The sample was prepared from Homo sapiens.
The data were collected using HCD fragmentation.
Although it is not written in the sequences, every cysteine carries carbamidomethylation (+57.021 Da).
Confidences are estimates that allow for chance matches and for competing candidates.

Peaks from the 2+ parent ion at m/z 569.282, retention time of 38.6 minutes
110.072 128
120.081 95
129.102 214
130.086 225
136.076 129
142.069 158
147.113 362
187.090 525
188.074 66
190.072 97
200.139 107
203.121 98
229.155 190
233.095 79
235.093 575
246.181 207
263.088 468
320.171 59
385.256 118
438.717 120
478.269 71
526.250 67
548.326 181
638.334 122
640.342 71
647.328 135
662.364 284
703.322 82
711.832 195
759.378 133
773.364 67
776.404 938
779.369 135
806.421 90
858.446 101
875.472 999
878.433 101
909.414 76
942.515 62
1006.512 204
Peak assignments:
- 136.076: imm Y
- 229.155: y2
- 235.093: a2
- 263.088: b2
- 320.171: internal-YR
- 385.256: y3
- 662.364: y5
- 759.378: y6-NH3
- 776.404: y6
- 858.446: y7-NH3
- 875.472: y7
- 909.414: b7
- 1006.512: y8
Candidates, best first:
#1 MMVNNYRPL	confident, 99%
Modifications: none
Chemical formula: C49H80N14O13S2
Monoisotopic mass: 1136.5471 Da
Matched intensity: 53%
Backbone bonds with an ion: 6 of 8
Source protein: Carbonic anhydrase 5A, mitochondrial (CA5A, P35218)
Location: 276-284
Protein's organism: Homo sapiens
Observed mass: 1136.549 Da